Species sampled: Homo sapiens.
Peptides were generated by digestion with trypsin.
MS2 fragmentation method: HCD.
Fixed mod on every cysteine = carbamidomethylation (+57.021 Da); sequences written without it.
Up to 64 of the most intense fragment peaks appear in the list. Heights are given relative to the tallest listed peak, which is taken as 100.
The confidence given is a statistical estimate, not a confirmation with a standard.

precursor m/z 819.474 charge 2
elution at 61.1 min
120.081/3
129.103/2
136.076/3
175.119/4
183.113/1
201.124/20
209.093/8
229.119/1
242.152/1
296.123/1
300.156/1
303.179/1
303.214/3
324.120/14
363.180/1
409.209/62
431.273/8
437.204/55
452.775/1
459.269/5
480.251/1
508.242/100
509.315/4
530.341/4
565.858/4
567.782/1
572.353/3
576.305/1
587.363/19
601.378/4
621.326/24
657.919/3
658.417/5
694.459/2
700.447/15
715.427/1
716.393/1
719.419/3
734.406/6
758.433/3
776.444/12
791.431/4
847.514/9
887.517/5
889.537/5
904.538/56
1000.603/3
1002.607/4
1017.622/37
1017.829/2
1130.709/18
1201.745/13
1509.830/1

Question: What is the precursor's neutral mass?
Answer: Taking the proton mass 1.00728 off the m/z and then multiplying by 2 gives 1636.933 Da.

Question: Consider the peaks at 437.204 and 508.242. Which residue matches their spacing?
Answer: Spacing 71.038 -> alanine (A), residue mass 71.037.

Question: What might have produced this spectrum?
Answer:
- [Gln->pyro-Glu]-QPDIALLGFLGVQRK [99%]

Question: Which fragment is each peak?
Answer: 120.08 (immonium F), 129.10 (y1-H2O), 201.12 (int. DI-CO), 209.09 (b2), 229.12 (int. DI), 296.12 (a3), 300.16 (int. DIA), 303.21 (y2), 324.12 (b3), 409.21 (a4), 431.27 (y3), 437.20 (b4), 452.78 (y8²⁺), 508.24 (b5), 509.32 (y9²⁺), 530.34 (y4), 565.86 (y10²⁺), 587.36 (y5), 601.38 (y11²⁺), 621.33 (b6), 657.92 (y12²⁺), 658.42 (y12²⁺ M+1), 700.45 (y6), 715.43 (y13²⁺), 716.39 (b7-H2O), 734.41 (b7), 791.43 (b8), 847.51 (y7), 887.52 (y8-NH3), 904.54 (y8), 1000.60 (y9-NH3), 1017.62 (y9), 1130.71 (y10), 1201.75 (y11)

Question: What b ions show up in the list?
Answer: b2, b3, b4, b5, b6, b7 and b8.

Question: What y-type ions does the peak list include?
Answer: y2, y3, y4, y5, y6, y7, y8, y9, y10, y11, y12 and y13.

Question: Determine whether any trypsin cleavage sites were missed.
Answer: The count is 1, after R14.